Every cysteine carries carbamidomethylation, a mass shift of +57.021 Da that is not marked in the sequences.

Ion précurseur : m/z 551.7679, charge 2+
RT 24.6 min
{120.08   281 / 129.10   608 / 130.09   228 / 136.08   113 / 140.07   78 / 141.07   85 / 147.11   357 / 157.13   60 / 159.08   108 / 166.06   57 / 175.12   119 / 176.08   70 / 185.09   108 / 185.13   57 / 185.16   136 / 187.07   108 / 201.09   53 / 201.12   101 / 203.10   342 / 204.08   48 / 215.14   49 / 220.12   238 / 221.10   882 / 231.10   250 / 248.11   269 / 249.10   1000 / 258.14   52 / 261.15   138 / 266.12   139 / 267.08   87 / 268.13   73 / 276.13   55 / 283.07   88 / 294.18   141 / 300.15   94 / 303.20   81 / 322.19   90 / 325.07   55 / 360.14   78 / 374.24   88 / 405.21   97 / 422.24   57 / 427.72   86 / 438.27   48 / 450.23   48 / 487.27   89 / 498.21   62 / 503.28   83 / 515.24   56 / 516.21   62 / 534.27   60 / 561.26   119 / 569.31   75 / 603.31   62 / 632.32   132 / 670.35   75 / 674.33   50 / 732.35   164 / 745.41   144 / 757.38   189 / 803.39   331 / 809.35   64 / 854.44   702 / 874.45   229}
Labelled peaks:
147.11  y1 +K
294.18  y2 +F
422.24  y3 +Q
569.31  y4 +F
670.35  y5 +T
757.38  y6 +S
854.44  y7 +P
427.72  y7++
249.10  b2 +(pyro)-QH
809.35  b7
129.10  y1-H2O
130.09  y1-NH3
405.21  y3-NH3
516.21  b5-H2O
221.10  a2
185.09  int(PS)
276.13  int(FQ)
561.26  int(PSTFQ)
120.08  immonium F
Potential peptides:
1) (pyro)-QHPSTFQFK (near certain)
Modified residues: cyclisation to pyroglutamate on the N-terminus | Formula: C52H71N13O14 | Precursor error: -2.8 ppm | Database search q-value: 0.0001 | Order not fixed by the main ion series: Q1-H2

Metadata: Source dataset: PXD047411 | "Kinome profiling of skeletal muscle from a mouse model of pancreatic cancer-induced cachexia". Origin (species): Mus musculus. The protein sample was treated with trypsin for digestion. The mass spectrometer used was Q Exactive HF, with HCD as the fragmentation method.